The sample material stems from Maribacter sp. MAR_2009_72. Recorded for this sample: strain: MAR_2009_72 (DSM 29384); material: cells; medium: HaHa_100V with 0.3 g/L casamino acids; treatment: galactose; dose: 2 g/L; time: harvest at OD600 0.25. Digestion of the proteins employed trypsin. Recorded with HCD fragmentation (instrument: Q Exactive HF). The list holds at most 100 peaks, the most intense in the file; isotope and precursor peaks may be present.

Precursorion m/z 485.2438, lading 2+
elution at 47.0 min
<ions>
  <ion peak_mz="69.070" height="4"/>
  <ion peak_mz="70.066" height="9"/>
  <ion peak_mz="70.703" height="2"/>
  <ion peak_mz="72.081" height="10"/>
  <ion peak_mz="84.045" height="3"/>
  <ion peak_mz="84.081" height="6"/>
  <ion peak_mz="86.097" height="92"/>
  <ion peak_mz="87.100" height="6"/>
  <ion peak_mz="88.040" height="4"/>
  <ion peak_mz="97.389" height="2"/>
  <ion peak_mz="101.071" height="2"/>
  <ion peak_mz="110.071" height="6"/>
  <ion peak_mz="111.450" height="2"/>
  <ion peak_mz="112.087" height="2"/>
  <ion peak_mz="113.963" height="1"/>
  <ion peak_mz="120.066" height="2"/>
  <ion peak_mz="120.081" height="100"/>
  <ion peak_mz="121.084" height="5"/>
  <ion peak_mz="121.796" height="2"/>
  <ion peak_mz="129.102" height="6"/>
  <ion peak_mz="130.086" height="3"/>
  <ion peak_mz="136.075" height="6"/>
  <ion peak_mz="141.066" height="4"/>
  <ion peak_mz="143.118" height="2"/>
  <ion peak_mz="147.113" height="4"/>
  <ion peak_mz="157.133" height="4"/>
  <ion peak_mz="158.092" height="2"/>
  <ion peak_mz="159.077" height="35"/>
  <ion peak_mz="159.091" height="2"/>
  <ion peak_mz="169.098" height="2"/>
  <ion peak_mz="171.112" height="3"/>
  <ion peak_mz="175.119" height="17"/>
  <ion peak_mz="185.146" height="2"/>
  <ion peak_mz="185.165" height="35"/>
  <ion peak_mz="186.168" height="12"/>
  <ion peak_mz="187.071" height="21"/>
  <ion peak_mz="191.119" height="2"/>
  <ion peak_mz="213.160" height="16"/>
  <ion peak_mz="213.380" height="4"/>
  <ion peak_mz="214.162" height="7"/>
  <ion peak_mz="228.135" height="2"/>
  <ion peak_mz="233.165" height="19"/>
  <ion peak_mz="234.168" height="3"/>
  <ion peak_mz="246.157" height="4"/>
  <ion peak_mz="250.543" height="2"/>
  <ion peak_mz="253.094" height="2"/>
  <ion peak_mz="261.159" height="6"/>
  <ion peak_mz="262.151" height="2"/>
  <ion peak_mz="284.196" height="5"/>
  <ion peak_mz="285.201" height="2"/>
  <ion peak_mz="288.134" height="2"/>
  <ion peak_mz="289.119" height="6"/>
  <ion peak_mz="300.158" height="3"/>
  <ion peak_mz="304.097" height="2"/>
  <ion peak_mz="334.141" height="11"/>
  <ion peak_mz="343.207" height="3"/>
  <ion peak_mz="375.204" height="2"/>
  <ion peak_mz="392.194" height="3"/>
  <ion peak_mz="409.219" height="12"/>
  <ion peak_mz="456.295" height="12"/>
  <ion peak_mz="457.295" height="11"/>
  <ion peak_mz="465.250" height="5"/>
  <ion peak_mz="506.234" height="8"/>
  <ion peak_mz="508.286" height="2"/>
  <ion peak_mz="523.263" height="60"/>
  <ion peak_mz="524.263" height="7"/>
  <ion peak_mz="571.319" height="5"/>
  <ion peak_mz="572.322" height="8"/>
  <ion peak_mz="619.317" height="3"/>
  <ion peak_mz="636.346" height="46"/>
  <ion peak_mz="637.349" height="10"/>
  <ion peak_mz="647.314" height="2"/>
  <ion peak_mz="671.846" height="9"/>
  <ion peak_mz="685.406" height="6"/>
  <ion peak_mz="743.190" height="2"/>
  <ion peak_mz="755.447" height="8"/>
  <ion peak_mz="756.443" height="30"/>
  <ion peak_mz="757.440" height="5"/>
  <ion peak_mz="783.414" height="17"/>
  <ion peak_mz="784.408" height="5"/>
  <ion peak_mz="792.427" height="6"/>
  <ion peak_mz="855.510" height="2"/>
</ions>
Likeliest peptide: DAFLNYAR
Confidence in the match: confident
Modifications: none | Calculated monoisotopic mass: 968.4716 Da | Bond coverage: 6 of 7 | Residues whose order the peaks leave open: D1-A2
Assignments: 86.097 imm L/I, 87.100 imm L/I+i, 88.040 a1, 112.087 imm R-NH3, 120.081 imm F, 121.084 imm F+i, 136.075 imm Y, 158.092 y1-NH3, 159.077 a2, 175.119 y1, 187.071 b2, 228.135 LN internal, 233.165 FL-CO internal, 234.168 FL-CO internal+i, 246.157 y2, 261.159 FL internal, 334.141 b3, 375.204 FLN internal, 392.194 y3-NH3, 409.219 y3, 506.234 y4-NH3, 523.263 y4, 524.263 y4+i, 619.317 y5-NH3, 636.346 y5, 637.349 y5+i, 783.414 y6
Looks chimeric with: IVALDLPAR/2 at m/z 484.30, with 213.160 b2, 284.196 b3, 343.207 y3, 456.295 y4, 571.319 y5